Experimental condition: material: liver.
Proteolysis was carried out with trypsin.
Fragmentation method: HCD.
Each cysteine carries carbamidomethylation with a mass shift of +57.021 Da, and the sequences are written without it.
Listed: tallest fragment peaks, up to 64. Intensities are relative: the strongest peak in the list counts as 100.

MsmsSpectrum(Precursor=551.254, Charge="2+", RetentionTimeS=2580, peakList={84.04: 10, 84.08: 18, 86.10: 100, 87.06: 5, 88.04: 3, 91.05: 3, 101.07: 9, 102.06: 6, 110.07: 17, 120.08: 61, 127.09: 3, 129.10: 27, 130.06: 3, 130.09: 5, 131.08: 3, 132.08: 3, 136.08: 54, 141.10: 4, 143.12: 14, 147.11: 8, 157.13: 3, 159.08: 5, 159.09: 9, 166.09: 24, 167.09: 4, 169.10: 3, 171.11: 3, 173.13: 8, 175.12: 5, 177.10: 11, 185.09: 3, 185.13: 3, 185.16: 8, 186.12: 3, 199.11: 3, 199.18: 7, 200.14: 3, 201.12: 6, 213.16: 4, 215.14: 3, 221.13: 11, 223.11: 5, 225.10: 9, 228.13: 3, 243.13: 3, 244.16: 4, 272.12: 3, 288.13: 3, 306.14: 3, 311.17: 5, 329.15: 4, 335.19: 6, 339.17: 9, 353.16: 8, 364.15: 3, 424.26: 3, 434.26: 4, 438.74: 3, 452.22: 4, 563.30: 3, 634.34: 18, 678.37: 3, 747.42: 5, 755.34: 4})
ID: SHQVSFSYF, probability 60%
Observed mass: 1100.493 Da
Matched peaks: 120.08 (immonium F), 136.08 (immonium Y), 166.09 (y1), 110.07 (immonium H), 84.04 (immonium Q-NH3), 101.07 (immonium Q), 225.10 (b2), 353.16 (b3), 452.22 (b4), 755.34 (b7-H2O), 329.15 (y2)